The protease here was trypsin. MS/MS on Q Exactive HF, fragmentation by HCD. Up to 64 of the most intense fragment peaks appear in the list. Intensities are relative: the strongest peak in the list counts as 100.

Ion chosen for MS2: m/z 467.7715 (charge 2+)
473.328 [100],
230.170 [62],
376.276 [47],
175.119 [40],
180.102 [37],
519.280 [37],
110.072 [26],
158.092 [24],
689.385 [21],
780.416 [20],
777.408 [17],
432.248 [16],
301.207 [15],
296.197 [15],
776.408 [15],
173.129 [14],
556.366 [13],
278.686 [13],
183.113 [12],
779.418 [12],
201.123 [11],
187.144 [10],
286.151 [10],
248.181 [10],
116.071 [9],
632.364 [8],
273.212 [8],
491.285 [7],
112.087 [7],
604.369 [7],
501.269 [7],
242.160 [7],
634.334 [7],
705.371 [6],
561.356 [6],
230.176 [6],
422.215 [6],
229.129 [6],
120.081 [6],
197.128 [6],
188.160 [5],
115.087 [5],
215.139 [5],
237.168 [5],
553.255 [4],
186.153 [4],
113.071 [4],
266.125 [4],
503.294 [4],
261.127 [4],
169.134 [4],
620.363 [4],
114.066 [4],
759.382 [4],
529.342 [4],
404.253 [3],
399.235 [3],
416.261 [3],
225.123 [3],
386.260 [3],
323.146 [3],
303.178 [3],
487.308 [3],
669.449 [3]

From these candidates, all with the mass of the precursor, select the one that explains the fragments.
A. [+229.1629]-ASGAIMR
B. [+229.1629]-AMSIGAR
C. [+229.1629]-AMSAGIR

B: [+229.1629]-AMSIGAR.

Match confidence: confident, 99%
Annotated peaks: [(112.087, "imm(R-17)"), (158.092, "y1-17"), (175.119, "y1"), (229.129, "y2-17"), (230.170, "intact tag"), (273.212, "a1"), (286.151, "y3-17"), (301.207, "b1"), (303.178, "y3"), (399.235, "y4-17"), (404.253, "a2"), (416.261, "y4"), (432.248, "b2"), (491.285, "a3"), (501.269, "b3-18"), (503.294, "y5"), (519.280, "b3"), (604.369, "a4"), (632.364, "b4"), (634.334, "y6"), (689.385, "b5")]